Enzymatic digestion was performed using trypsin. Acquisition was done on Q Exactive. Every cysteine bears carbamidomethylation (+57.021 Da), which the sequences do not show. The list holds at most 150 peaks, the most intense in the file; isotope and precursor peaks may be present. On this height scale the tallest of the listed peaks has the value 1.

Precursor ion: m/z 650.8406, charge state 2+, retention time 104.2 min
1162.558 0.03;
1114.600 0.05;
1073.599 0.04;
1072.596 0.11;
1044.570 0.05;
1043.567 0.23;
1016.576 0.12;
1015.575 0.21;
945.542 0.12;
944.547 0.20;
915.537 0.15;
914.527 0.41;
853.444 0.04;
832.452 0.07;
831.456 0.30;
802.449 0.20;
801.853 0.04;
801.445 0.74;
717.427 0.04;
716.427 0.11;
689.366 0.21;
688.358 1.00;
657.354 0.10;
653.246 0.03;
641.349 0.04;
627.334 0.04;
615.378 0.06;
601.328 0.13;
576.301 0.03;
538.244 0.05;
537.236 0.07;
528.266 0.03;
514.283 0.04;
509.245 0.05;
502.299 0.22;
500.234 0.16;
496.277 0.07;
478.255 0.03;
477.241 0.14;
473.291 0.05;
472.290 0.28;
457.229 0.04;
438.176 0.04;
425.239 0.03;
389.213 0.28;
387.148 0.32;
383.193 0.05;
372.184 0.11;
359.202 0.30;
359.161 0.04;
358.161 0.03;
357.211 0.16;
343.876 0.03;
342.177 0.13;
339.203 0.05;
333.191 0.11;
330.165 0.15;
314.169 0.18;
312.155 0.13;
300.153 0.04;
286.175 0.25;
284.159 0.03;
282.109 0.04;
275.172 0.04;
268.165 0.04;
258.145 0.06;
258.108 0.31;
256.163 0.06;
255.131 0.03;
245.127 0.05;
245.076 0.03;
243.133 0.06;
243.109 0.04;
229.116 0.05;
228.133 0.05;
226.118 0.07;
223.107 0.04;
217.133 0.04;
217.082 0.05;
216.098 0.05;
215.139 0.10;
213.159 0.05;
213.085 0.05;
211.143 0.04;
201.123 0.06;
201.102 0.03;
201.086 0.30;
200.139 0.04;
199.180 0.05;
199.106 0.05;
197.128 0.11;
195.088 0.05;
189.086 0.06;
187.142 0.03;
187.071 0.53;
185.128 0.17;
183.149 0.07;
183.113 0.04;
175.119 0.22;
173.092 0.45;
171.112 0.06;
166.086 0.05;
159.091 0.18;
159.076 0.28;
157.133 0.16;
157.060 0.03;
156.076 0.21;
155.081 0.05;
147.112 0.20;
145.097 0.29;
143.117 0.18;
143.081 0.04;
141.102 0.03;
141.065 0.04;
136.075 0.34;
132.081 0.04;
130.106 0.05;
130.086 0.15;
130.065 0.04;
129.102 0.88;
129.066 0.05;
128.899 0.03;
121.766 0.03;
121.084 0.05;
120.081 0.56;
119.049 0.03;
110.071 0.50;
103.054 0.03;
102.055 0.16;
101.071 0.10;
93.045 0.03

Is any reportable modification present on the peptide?
None.

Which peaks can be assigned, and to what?
y1 at 175.119; y3 at 359.202; y4 at 472.290; y5 at 601.328; y6 at 688.358; y7 at 801.445; y8 at 914.527; y9 at 1043.567; y10 at 1114.600; b2 at 187.071; b3 at 258.108; b4 at 387.148; b5 at 500.234; y2-NH3 at 245.127; y3-NH3 at 342.177; a2 at 159.076; int ISE-H2O at 312.155; int AEL at 314.169; int ISE at 330.165; imm(E) at 102.055; y4 13C at 473.291; y6 13C at 689.366; y7 13C at 802.449; y8 13C at 915.537; y9 13C at 1044.570

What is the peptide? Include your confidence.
{"DAAELISELPSR": "99%"}
Likely also present: TAIAIDTIINQK, 2+, precursor 650.88. Ions: y1 at 147.112; b2 at 173.092; y2 at 275.172; b3 at 286.175; b4 at 357.211; y3 at 389.213; y4 at 502.299; y5 at 615.378; y6 at 716.427; y7 at 831.456; y9 at 1015.575